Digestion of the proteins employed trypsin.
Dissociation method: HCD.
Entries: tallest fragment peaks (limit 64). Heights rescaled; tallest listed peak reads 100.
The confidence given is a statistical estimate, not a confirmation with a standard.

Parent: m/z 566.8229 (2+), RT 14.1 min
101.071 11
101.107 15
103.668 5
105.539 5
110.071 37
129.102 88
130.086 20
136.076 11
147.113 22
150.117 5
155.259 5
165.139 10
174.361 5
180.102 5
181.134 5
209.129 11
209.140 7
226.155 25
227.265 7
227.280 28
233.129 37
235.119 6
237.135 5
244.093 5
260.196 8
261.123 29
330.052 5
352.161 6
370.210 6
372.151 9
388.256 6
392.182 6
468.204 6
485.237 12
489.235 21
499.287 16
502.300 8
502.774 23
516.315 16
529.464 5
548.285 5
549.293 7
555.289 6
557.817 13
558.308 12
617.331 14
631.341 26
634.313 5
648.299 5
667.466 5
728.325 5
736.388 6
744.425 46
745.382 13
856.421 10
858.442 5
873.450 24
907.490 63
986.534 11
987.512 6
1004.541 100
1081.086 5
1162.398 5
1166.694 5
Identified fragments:
y1+ 147.113
y2+ 260.196
y3+ 388.256
y4+ 516.315
y5+ 631.341
y6+ 744.425
y7+ 907.490
y8+ 1004.541
y8++ 502.774
b2+ 226.155
b4+ 502.300
b5+ 617.331
b6+ 745.382
b7+ 873.450
b8+ 986.534
y1-H2O+ 129.102
y1-NH3+ 130.086
y4-NH3+ 499.287
y8-NH3+ 987.512
b2-NH3+ 209.129
b7-NH3+ 856.421
a1+ 101.107
prec-H2O++ 557.817
prec-NH3++ 558.308
PY-CO internal 233.129
DQ internal 244.093
PY internal 261.123
QQL internal 370.210
DQQ internal 372.151
YLD internal 392.182
LDQQ internal 485.237
PYLD internal 489.235
Q immonium 101.071
Y immonium 136.076
Interpretation: KPYLDQQLK, probability 50%; KPYLDQQIK, probability 50%
The I/L forms fit the peaks equally well.